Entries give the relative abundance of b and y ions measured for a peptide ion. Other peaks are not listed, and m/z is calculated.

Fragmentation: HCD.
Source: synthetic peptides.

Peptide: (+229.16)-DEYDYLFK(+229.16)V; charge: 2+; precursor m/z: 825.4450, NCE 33
345.197 : 350 = b_1
474.240 : 400 = b_2
475.344 : 370 = y_2
622.413 : 390 = y_3
637.303 : 140 = b_3
735.497 : 200 = y_4
752.330 : 999 = b_4
766.906 : 699 = b_8++
898.560 : 569 = y_5
915.393 : 300 = b_5
1013.587 : 110 = y_6
1028.477 : 330 = b_6
1175.546 : 180 = b_7
1176.650 : 170 = y_7
1305.693 : 100 = y_8

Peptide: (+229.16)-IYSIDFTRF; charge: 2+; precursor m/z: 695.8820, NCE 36
166.086 : 41 = y_1
322.187 : 41 = y_2
343.254 : 329 = b_1
423.235 : 219 = y_3
506.318 : 150 = b_2
570.303 : 657 = y_4
593.350 : 246 = b_3
613.343 : 137 = b_8++
685.330 : 55 = y_5
706.434 : 137 = b_4
798.414 : 41 = y_6
821.461 : 999 = b_5
885.446 : 123 = y_7
968.529 : 150 = b_6
1048.510 : 370 = y_8
1069.577 : 82 = b_7

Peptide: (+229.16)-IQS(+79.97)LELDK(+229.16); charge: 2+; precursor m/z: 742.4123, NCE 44
343.254 : 629 = b_1
376.276 : 999 = y_1
471.313 : 310 = b_2
491.303 : 150 = y_2
604.387 : 170 = y_3
733.429 : 100 = y_4
846.513 : 40 = y_5